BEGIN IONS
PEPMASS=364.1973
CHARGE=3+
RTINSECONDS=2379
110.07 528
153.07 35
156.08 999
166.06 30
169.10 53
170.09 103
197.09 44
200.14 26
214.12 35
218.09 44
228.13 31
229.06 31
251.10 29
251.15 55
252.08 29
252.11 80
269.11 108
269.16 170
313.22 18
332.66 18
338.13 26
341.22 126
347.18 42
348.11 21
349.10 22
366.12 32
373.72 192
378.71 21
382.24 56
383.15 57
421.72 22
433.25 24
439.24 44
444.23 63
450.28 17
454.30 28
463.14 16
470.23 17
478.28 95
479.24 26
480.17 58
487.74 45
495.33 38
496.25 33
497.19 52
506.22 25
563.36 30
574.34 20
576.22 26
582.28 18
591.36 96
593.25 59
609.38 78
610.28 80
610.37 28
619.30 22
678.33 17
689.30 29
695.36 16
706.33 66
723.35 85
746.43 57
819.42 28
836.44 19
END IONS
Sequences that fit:
- VNMHNLLIH, very high
PTMs: none | Calculated mass: 1089.5753 Da | Precursor error: -4.8 ppm | Share of listed intensity explained: 65% | Backbone bonds with an ion: 6 of 8 | Source protein: Coiled-coil domain-containing protein 183 (CCDC183, Q5T5S1) | Organism: Homo sapiens | Measured neutral mass: 1089.570 Da | Order not shown by the fragments: V1-N2, H4-N5
Peak annotations:
- 110.07: imm. H
- 156.08: y1
- 197.09: b2-NH3
- 200.14: int NL-CO
- 214.12: b2
- 228.13: int NL
- 251.15: y2-H2O
- 252.11: int HN
- 269.11: int MH
- 269.16: y2
- 341.22: int NLL
- 373.72: y6^2
- 382.24: y3
- 383.15: int NMH
- 439.24: y7^2
- 454.30: int NLLI
- 478.28: int HNLL
- 487.74: y8-NH3^2
- 495.33: y4
- 497.19: int NMHN
- 746.43: y6

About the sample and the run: The material is from Homo sapiens. The peptide ions were fragmented by HCD.